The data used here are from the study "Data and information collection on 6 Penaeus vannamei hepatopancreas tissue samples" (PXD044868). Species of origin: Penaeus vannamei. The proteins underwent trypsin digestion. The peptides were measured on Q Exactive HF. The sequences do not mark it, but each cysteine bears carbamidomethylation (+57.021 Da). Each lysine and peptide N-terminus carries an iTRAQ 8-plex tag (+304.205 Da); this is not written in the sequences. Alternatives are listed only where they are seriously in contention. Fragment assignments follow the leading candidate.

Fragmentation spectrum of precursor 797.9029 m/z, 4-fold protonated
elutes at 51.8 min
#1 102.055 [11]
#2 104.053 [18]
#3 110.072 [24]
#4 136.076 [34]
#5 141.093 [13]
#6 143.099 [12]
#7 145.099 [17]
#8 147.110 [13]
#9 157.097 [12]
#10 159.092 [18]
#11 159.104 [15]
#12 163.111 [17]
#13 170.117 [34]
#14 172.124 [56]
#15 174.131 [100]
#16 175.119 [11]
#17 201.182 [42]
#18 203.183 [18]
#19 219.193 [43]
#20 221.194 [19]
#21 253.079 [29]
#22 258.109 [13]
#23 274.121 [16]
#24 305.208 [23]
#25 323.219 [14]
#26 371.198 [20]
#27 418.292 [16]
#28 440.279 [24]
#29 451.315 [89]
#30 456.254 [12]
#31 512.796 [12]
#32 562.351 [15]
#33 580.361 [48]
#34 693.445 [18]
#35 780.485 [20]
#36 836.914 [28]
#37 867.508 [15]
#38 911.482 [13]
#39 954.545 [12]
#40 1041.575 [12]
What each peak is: y1 (451.315) | y2 (580.361) | y3 (693.445) | y4 (780.485) | y5 (867.508) | y6 (954.545) | y7 (1041.575) | b1 (418.292) | b5 (911.482) | y2-H2O (562.351) | immonium E (102.055) | immonium M (104.053) | immonium Y (136.076)
Hits:
  LCYVALDFEQEMTTAASSSSLEK (prob. 0.90)
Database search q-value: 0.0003; Observed mass: 3187.582 Da; Order not shown by the fragments: C2-A5, L6-A16